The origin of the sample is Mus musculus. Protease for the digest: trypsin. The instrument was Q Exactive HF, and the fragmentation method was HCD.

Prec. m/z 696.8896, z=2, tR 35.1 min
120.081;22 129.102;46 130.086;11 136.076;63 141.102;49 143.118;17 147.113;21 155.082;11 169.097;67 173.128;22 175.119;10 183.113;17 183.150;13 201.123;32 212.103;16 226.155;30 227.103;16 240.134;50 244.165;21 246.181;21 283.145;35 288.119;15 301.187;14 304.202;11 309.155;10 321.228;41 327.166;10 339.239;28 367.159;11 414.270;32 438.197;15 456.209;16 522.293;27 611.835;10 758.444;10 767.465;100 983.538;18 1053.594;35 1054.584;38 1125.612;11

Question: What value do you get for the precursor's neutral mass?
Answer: 1391.765 Da, i.e. (m/z − 1.00728) × 2.

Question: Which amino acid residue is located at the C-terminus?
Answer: The residue is lysine (K).

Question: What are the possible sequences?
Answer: AVPAASEPPVLDVK
Estimated confidence: 99%

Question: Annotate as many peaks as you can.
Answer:
- 129.102: y1-H2O
- 130.086: y1-NH3
- 143.118: a2
- 147.113: y1
- 240.134: internal-PAA
- 246.181: y2
- 288.119: internal-ASE
- 327.166: internal-PAAS
- 456.209: internal-PAASE
- 522.293: internal-PPVLD
- 611.835: y12²⁺
- 767.465: y7
- 983.538: y9
- 1054.584: y10
- 1125.612: y11